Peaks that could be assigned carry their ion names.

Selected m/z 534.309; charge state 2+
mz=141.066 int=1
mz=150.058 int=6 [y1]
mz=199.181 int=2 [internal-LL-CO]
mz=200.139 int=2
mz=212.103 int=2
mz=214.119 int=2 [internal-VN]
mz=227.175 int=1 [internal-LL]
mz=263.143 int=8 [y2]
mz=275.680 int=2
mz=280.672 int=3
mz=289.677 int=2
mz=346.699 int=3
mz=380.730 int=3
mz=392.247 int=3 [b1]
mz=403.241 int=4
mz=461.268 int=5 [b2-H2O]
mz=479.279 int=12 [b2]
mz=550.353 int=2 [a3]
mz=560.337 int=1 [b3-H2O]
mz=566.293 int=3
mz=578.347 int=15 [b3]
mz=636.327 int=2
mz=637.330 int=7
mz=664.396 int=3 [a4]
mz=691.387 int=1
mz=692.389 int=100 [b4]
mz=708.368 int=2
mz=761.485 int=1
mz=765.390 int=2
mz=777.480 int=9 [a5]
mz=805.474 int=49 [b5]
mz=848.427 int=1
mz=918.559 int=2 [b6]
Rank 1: (+304.21)-SSVNLLM
Reliability: very strong, 99%
Mods: a TMTpro tag on the N-terminus | Monoisotopic mass: 1066.6017 Da | Share of listed intensity explained: 84% | Backbone bonds with an ion: 6 of 6 | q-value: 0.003 | From protein: Calcium-dependent secretion activator 1 (Cadps, Q80TJ1) | Residues: 343-349 | Protein's organism: Mus musculus | Measured neutral mass: 1066.603 Da | Specificity: one end was not made by the enzyme

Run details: Material from Mus musculus was analysed. Sample conditions: extract: streptavidin-enriched biotinylated proteins; fraction: fraction 7. Enzymatic digestion was performed using trypsin. Precursors were fragmented using HCD.